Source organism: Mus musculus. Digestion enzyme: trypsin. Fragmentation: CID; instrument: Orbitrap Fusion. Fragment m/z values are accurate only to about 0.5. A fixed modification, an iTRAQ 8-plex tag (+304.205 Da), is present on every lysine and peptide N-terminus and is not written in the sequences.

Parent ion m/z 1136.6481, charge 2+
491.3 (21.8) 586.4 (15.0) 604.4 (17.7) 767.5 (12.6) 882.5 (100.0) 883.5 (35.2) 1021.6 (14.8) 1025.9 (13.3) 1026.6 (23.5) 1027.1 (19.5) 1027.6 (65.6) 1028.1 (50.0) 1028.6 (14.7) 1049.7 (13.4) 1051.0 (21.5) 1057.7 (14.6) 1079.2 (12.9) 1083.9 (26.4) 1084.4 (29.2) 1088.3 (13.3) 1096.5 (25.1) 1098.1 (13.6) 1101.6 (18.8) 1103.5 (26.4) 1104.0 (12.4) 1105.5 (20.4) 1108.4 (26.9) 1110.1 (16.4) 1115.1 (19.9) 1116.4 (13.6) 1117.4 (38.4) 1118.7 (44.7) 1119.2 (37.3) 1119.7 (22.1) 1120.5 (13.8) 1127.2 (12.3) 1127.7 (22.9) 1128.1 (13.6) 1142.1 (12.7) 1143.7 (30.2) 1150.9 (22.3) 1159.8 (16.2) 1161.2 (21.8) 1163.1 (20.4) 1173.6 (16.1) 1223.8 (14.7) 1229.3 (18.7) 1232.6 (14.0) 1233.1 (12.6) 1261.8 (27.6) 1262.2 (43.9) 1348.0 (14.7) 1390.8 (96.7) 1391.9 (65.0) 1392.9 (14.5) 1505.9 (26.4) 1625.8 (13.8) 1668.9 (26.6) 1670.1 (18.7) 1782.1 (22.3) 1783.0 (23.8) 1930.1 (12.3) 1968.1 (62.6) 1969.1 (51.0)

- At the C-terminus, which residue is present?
  Arginine (R).

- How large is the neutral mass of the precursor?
  That works out to 2271.282 Da: (m/z − 1.00728) × 2.

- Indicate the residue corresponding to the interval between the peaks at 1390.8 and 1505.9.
  With a residue mass of 115.0, aspartate (D) matches the gap of 115.1.

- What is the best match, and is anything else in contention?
  WIYDTSKLASGVPAR
Est. probability: 99%

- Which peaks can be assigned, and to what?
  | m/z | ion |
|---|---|
| 882.5 | b4 |
| 1390.8 | y11 |
| 1391.9 | y11 isotope |
| 883.5 | b4 isotope |
| 1668.9 | y13 |
| 1505.9 | y12 |
| 1783.0 | y14 isotope |
| 1127.7 | p-18^2+ |
| 1782.1 | y14 |
| 491.3 | b1 |
| 1670.1 | y13 isotope |
| 604.4 | b2 |
| 586.4 | y6 or b2-18 |
| 1049.7 | b14^2+ |
| 767.5 | b3 |
| 1930.1 | b12 |

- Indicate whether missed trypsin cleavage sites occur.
  1 altogether: after K7.

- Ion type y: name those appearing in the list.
  y11, y12, y13 and y14.

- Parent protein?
  Ig kappa chain V-VI region NQ2-48.2.2 (P04941), residues 46 to 60 (not unique: other genes encoding it, 6).